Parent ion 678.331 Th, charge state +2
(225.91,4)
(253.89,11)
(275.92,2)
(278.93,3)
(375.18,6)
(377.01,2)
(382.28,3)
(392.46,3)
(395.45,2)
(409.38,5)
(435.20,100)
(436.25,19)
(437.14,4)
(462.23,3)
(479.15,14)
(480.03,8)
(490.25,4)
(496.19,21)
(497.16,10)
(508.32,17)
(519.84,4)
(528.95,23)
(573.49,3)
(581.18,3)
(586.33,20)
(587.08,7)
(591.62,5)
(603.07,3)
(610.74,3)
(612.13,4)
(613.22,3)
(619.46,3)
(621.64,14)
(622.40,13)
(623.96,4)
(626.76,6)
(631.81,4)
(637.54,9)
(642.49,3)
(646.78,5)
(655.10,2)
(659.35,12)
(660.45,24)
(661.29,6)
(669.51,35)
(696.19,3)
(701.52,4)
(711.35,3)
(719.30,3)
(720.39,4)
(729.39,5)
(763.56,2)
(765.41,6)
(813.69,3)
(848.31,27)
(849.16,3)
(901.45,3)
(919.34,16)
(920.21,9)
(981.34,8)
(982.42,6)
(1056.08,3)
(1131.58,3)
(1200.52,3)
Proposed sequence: IADHAEQTDVTR
Conf.: 0.99
Mods: none
Formula: C55H90N18O22
Calculated monoisotopic mass: 1354.6477 Da
Explained intensity: 34%
Bonds covered: 8 of 11
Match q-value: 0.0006
Source protein: ATP synthase epsilon chain (atpC, A0ABQ0ED09)
Position in protein: 105-116
Taxon: Desulfovibrio falkowii
Peak labels: 669.51 (p-H2O^2+) | 848.31 (y7 or b8-H2O) | 528.95 (y9^2+) | 586.33 (y10^2+) | 508.32 (b5) | 919.34 (y8) | 621.64 (y11^2+) | 920.21 (y8 M+1) | 981.34 (b9) | 765.41 (b7) | 375.18 (y3) | 982.42 (b9 M+1) | 719.30 (y6) | 901.45 (y8-H2O)

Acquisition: Organism: Desulfovibrio falkowii. Conditions of this sample: strain: G11 (DSM 7057); material: cells; medium: heterotrophic (acetate/H2/CO2/sulphate); time: late exponential phase. Protein digestion was performed with trypsin. Note that the data were acquired on LTQ Orbitrap with CID fragmentation. The fragment scans are low resolution (about ±0.5 m/z).